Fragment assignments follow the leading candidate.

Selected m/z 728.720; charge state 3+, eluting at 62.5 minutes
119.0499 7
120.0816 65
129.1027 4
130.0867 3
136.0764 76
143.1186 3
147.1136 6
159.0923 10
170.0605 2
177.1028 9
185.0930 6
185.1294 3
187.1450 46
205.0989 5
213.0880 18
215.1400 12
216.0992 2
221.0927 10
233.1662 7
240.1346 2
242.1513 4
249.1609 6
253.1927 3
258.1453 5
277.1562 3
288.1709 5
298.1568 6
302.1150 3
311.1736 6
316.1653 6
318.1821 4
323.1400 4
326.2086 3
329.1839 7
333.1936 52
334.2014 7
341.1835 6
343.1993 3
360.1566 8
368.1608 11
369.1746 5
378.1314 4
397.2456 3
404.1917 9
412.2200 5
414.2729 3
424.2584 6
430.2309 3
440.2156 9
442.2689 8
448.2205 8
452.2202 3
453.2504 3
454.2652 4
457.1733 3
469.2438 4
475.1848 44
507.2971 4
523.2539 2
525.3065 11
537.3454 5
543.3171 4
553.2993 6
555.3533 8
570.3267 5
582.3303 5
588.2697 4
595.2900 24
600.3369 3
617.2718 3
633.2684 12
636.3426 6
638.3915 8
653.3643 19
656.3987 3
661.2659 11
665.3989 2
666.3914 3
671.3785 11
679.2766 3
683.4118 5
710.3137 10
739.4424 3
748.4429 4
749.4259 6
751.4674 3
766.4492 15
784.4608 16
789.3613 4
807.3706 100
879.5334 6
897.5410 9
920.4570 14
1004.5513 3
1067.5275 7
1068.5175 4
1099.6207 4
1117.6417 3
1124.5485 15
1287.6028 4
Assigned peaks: [(147.1136, "y1"), (333.1936, "y2"), (448.2205, "y3"), (595.2900, "y4"), (710.3137, "y5"), (807.3706, "y6"), (404.1917, "y6^2"), (920.4570, "y7"), (1067.5275, "y8"), (1124.5485, "y9"), (1287.6028, "y10"), (215.1400, "b2"), (343.1993, "b3"), (430.2309, "b4"), (600.3369, "b6"), (671.3785, "b7"), (784.4608, "b8"), (897.5410, "b9"), (1117.6417, "b11"), (129.1027, "y1-H2O"), (130.0867, "y1-NH3"), (316.1653, "y2-NH3"), (216.0992, "y3-NH3^2"), (789.3613, "y6-H2O"), (452.2202, "y7-NH3^2"), (412.2200, "b4-H2O"), (469.2438, "b5-H2O"), (582.3303, "b6-H2O"), (653.3643, "b7-H2O"), (766.4492, "b8-H2O"), (879.5334, "b9-H2O"), (1099.6207, "b11-H2O"), (187.1450, "a2"), (177.1028, "GF-CO internal"), (185.0930, "PD-CO internal"), (185.1294, "LA internal"), (205.0989, "GF internal"), (213.0880, "PD internal"), (221.0927, "YG internal"), (240.1346, "SGL-H2O internal"), (242.1513, "LQ internal"), (249.1609, "LY-CO internal"), (258.1453, "SGL internal"), (277.1562, "LY internal"), (302.1150, "DW internal"), (311.1736, "LQS-H2O internal"), (318.1821, "GFL internal"), (329.1839, "LQS internal"), (360.1566, "PDF internal"), (368.1608, "YGF internal"), (378.1314, "DFD internal"), (475.1848, "PDFD internal"), (661.2659, "PDFDW internal"), (120.0816, "imm F"), (136.0764, "imm Y"), (159.0923, "imm W")]
Peptide: TLQSGLALLYGFLPDFDWK [0.99]
Calculated mass: 2183.1303 Da | Intensity explained: 78% | Bond coverage: 16 of 18 | Protein: 2-phosphoxylose phosphatase 1 (PXYLP1, Q8TE99) | Protein positions: 210-228 | Observed mass: 2183.138 Da | Order taken from the database: T1-L2, G5-L6

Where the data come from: Organism: Homo sapiens. Proteolytic enzyme: trypsin. Which fragmentation method? HCD.